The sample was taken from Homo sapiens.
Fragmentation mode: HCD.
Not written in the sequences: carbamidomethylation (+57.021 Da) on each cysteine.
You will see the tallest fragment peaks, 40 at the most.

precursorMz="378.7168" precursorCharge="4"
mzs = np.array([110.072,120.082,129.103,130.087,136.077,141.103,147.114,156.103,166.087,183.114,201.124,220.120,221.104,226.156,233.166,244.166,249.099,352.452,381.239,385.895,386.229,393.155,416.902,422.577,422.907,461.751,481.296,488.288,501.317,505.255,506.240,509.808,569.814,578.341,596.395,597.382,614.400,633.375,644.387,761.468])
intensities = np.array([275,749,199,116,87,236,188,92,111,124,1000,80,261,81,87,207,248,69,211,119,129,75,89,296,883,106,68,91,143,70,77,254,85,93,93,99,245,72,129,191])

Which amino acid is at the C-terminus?
Lysine, written K.

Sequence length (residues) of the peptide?
Residue count: 13.

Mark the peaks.
147.114 y_1 +K, 244.166 y_2 +P, 501.317 y_4 +RT, 614.400 y_5 +L, 761.468 y_6 +F, 381.239 y_6^2, 481.296 y_8^2 +SL, 509.808 y_9^2 +G, 578.341 y_10^2 +H, 385.895 y_10^3, 129.103 y_1-18, 130.087 y_1-17, 226.156 y_2-18, 596.395 y_5-18, 597.382 y_5-17, 201.124 a_2, 110.072 imm H, 120.082 imm F, 386.229 y_10^3 13C

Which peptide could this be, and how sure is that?
  DLQHGSLFLRTPK, very strong, 99%

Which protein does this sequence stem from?
L-lactate dehydrogenase A chain (LDHA, P00338), residues 64 to 76.

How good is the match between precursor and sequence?
m/z (calc) = 378.7137; error = +8.2 ppm.

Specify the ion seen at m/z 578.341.
mz=578.341; ion=y_10^2; description=the last 10 residues (HGSLFLRTPK), charge 2+